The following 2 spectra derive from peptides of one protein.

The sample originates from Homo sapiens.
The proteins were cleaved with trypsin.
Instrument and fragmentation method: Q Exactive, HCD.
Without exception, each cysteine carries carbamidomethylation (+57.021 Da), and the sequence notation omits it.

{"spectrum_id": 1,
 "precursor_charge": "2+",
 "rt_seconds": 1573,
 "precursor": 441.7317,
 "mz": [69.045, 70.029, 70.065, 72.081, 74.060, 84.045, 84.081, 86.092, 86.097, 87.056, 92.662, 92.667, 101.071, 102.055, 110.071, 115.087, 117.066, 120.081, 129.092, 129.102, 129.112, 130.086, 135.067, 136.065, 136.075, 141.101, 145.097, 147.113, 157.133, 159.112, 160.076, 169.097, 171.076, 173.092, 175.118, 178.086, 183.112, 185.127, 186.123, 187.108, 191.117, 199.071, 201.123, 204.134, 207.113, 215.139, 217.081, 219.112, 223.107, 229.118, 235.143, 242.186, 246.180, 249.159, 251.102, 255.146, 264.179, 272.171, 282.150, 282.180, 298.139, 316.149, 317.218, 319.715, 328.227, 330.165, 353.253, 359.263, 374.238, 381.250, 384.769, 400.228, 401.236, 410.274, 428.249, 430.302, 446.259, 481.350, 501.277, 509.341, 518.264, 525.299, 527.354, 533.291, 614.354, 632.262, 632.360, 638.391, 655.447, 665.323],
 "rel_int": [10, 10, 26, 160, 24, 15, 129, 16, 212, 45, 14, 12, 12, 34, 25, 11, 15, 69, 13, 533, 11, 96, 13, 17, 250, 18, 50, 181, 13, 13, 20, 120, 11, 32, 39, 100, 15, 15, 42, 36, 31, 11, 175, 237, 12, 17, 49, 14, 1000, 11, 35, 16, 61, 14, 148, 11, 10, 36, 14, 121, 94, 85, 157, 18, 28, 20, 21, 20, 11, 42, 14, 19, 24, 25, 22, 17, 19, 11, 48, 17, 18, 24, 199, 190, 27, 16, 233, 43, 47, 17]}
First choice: SYVSEIGK, probability 99%
Identified fragments: 72.081 = V immonium, 84.045 = E-18 immonium, 84.081 = K-17 immonium, 86.097 = L/I immonium, 102.055 = E immonium, 129.102 = y(1)-18, 130.086 = y(1)-17, 136.075 = Y immonium, 147.113 = y(1), 186.123 = y(2)-18, 187.108 = y(2)-17, 199.071 = int. SE-18, 204.134 = y(2), 217.081 = int. SE, 223.107 = a(2), 251.102 = b(2), 298.139 = int. VSE-18, 316.149 = int. VSE, 317.218 = y(3), 330.165 = int. SEI, 428.249 = y(4)-18, 446.259 = y(4), 533.291 = y(5), 614.354 = y(6)-18, 632.360 = y(6)

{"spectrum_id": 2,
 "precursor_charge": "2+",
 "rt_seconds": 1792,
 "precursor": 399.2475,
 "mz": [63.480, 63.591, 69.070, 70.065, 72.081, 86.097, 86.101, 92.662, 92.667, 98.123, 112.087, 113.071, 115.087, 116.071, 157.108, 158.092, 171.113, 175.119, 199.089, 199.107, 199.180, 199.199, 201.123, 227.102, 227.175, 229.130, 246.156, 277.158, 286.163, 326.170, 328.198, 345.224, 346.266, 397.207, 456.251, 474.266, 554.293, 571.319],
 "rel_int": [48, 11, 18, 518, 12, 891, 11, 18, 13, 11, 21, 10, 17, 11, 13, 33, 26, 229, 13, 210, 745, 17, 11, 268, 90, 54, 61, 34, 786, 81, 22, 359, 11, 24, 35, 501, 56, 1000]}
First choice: LIPEVAR, probability 99%
Identified fragments: 70.065 = P immonium, 72.081 = V immonium, 86.097 = L/I immonium, 112.087 = R-17 immonium, 157.108 = y(1)-18, 158.092 = y(1)-17, 171.113 = int. VA, 175.119 = y(1), 199.107 = int. PE-28, 199.180 = a(2), 227.102 = int. PE, 227.175 = b(2), 229.130 = y(2)-17, 246.156 = y(2), 277.158 = y(5)-18(2+), 286.163 = y(5)(2+), 326.170 = int. PEV, 328.198 = y(3)-17, 345.224 = y(3), 397.207 = int. PEVA, 456.251 = y(4)-18, 474.266 = y(4), 554.293 = y(5)-17, 571.319 = y(5)

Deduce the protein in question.
BPI fold-containing family B member 2 (BPIFB2, Q8N4F0).

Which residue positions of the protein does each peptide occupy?
SYVSEIGK (35-42), LIPEVAR (300-306).

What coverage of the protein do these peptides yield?
The sequence coverage is 15 of 458 residues, equal to 3%.